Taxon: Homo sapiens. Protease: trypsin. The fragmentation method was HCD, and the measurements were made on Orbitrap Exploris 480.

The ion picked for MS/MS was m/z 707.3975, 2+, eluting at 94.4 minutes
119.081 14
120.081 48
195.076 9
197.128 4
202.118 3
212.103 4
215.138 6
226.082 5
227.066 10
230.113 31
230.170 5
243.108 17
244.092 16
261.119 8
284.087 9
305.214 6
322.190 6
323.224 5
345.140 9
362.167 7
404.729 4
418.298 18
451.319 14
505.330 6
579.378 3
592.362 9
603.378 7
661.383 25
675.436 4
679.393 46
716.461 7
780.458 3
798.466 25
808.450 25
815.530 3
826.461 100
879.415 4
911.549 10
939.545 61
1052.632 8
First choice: [TMTpro]-LSSSFIITQN [99%]
Modified residues: a TMTpro tag on the N-terminus | Mass error: -2.2 ppm | Bond coverage: 8 of 9 | Taxon: Homo sapiens | Cleavage: one end was not made by the enzyme
Annotated peaks:
m/z 120.081: imm. F
m/z 197.128: IT-H2O internal
m/z 202.118: TQ-CO internal
m/z 212.103: TQ-H2O internal
m/z 215.138: IT internal
m/z 230.113: TQ internal
m/z 243.108: y2-H2O
m/z 244.092: y2-NH3
m/z 261.119: y2
m/z 305.214: whole tag
m/z 345.140: y3-NH3
m/z 362.167: y3
m/z 418.298: b1
m/z 505.330: b2
m/z 592.362: b3
m/z 661.383: b4-H2O
m/z 679.393: b4
m/z 798.466: a5
m/z 808.450: b5-H2O
m/z 826.461: b5
m/z 911.549: a6
m/z 939.545: b6
m/z 1052.632: b7